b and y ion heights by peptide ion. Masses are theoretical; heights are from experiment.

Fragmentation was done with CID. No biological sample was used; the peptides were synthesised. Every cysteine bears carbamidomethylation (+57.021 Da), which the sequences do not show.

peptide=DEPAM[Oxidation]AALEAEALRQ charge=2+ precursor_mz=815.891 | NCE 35
303.178 11 y2
416.262 6 y3
487.299 13 y4
560.202 4 b5
616.341 10 y5
631.239 4 b6
687.378 16 y6
693.856 100 y13^2+
702.276 6 b7
742.856 87 b14^2+
758.377 3 y14^2+
929.505 13 y8
944.403 9 b9
1000.542 10 y9
1015.440 9 b10
1071.579 8 y10
1144.483 11 b11
1215.520 8 b12
1218.615 4 y11
1328.604 17 b13
1386.705 2 y13
1484.705 2 b14

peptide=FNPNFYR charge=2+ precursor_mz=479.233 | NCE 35
262.119 43 b2
338.182 3 y2
348.677 19 y5^2+
405.698 2 y6^2+
696.346 100 y5

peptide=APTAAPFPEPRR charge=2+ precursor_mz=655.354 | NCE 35
270.145 10 b3
331.220 2 y2
341.182 21 b4
401.222 3 y6^2+
412.219 22 b5
428.273 100 y3
449.748 28 y7^2+
485.267 18 y8^2+
509.272 7 b6
520.785 22 y9^2+
557.315 3 y4
568.298 5 b11^2+
571.309 36 y10^2+
619.836 13 y11^2+
753.393 7 b8
801.437 7 y6
882.436 79 b9
898.489 85 y7
969.526 10 y8
979.488 2 b10
1040.564 7 y9
1135.589 28 b11
1141.611 3 y10

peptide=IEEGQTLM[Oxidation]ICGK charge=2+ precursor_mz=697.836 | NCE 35
204.134 7 y2
243.134 29 b2
364.165 56 y3
372.177 17 b3
429.198 6 b4
477.249 57 y4
483.741 3 y8^2+
512.252 5 y9^2+
557.257 23 b5
576.773 85 y10^2+
624.284 96 y5
641.294 27 y11^2+
658.304 26 b6
737.368 62 y6
771.388 28 b7
838.416 100 y7
918.424 23 b8
966.475 20 y8
1023.496 68 y9
1031.508 39 b9
1152.539 83 y10
1191.538 27 b10
1248.560 4 b11
1281.581 3 y11

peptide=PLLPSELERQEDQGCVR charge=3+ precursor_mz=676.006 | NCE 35
211.144 5 b2
324.228 7 b3
574.267 1 y9^2+
619.298 6 y5
695.331 2 y11^2+
704.359 4 b12^2+
803.368 2 y13^2+
851.894 100 y14^2+
908.436 35 y15^2+
964.978 4 y16^2+

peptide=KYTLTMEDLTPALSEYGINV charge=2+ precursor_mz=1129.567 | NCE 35
402.235 1 y4
506.297 2 b4
565.298 5 y5
607.345 3 b5
647.323 2 b11^2+
682.842 2 b12^2+
694.341 4 y6
738.385 4 b6
739.384 2 b13^2+
781.373 8 y7
847.421 3 b15^2+
867.428 9 b7
894.457 5 y8
928.953 4 b16^2+
957.464 10 b17^2+
965.494 4 y9
982.455 10 b8
1014.006 15 b18^2+
1062.547 97 y10
1071.027 19 b19^2+
1095.539 41 b9
1163.594 22 y11
1196.587 100 b10
1276.678 4 y12
1293.640 4 b11
1364.677 9 b12
1391.705 3 y13
1477.761 24 b13
1520.748 2 y14
1564.793 7 b14
1651.788 3 y15
1693.835 9 b15
1752.836 2 y16
1856.899 8 b16
1913.920 3 b17

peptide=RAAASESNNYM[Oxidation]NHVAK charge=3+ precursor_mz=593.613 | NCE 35
185.614 2 b4^2+
218.150 20 y2
227.642 2 y4^2+
229.130 1 b5^2+
284.664 9 y5^2+
293.651 1 b6^2+
299.183 6 b3
317.218 18 y3
337.167 3 b7^2+
358.181 4 y6^2+
370.220 13 b4
394.188 7 b8^2+
439.713 28 y7^2+
451.210 28 b9^2+
454.277 15 y4
457.252 12 b5
496.735 28 y8^2+
532.741 29 b10^2+
553.756 14 y9^2+
568.320 35 y5
586.294 58 b6
597.272 2 y10^2+
606.259 2 b11^2+
661.793 4 y11^2+
663.281 2 b12^2+
673.326 30 b7
705.309 1 y12^2+
715.356 54 y6
731.810 26 b13^2+
740.828 3 y13^2+
776.346 14 y14^2+
781.344 54 b14^2+
787.369 64 b8
811.865 7 y15^2+
816.863 100 b15^2+
878.419 32 y7
901.412 34 b9
992.462 13 y8
1064.476 4 b10
1106.505 3 y9
1193.537 1 y10
1211.511 1 b11

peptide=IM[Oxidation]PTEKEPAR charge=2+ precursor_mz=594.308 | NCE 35
261.127 12 b2
343.209 11 y3
415.722 3 y7^2+
464.248 75 y8^2+
472.251 6 y4
537.766 15 y9^2+
600.346 3 y5
729.389 5 y6
830.437 2 y7
845.407 5 b7
927.489 100 y8
1013.497 1 b9